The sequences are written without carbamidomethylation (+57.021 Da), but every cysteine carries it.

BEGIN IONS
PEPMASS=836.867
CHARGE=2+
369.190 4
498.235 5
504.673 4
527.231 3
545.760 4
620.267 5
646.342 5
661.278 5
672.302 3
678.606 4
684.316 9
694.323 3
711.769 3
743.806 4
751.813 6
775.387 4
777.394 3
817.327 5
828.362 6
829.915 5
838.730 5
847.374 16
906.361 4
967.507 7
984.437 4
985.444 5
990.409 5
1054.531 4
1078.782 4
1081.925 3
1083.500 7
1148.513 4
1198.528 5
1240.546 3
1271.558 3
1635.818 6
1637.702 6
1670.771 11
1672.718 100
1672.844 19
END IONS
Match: GICGSDVHYWEHGR
Estimated probability: 0.99
Modified residues: only the fixed ones; Formula: C72H101N23O22S; Calculated mass: 1671.7212 Da; Intensity explained: 50%; Cleavages seen: 8 of 13; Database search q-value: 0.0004; Neutral mass: 1671.719 Da; Termini: one end was not made by the enzyme; Order not shown by the fragments: G1-I2, C3-S5, H12-R14
Ions assigned: {"369.19": "y3", "498.24": "y4", "684.32": "y5", "751.81": "y12++", "847.37": "y6", "984.44": "y7", "1083.50": "y8", "1198.53": "y9", "1672.72": "parent"}

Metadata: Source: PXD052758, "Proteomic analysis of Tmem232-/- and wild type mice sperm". The sample material stems from Mus musculus. Experimental condition: material: sperm from caudal epididymis; time: 8 weeks old; multiplexed genotypes: Tmem232 knockout and wild type. Peptides were generated by digestion with trypsin. The spectra were recorded on timsTOF Pro. Fragment m/z values are singly charged equivalents where a charge could be assigned, and as recorded otherwise.